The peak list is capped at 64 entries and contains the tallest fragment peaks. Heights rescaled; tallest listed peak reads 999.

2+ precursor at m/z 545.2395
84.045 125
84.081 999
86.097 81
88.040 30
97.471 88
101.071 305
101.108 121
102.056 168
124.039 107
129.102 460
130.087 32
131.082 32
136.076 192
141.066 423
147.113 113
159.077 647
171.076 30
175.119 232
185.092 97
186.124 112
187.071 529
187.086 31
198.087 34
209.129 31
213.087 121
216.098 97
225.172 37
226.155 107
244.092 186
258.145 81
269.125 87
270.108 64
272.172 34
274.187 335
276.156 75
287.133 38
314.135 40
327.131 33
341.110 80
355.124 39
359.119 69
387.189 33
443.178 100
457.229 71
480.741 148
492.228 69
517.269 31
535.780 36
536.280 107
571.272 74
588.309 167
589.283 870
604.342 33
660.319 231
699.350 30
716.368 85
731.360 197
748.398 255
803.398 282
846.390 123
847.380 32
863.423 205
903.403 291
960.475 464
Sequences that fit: {"GEGDAAPSEEK": "99%"}
PTMs: none
Theoretical neutral mass: 1088.4622 Da
Mass error: +2.1 ppm
Share of listed intensity explained: 56%
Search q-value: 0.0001
Protein: Neuromodulin (Gap43, P06837)
Protein positions: 115-125
Measured neutral mass: 1088.464 Da
Residues whose order the peaks leave open: G1-E2, S8-E9
Peak labels: 84.08 Imm-K-NH3; 589.28 y_5; 159.08 a_2; 187.07 b_2; 129.10 y_1-H2O; 903.40 y_9; 660.32 y_6; 731.36 y_7; 244.09 b_3; 102.06 Imm-E; 84.05 Imm-E-H2O; 846.39 y_8; 101.11 Imm-K; 147.11 y_1; 443.18 internal PSEE; 216.10 a_3; 258.15 y_2-H2O; 341.11 b_4-H2O; 276.16 y_2; 571.27 y_5-H2O; 359.12 b_4; 492.23 y_4; 314.14 internal PSE; 387.19 y_3-H2O; 130.09 y_1-NH3; 88.04 Imm-D

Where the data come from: Species of origin: Mus musculus. The sample: genotype: wild type. Enzyme: trypsin. Instrument: Q Exactive Plus; fragmentation: HCD.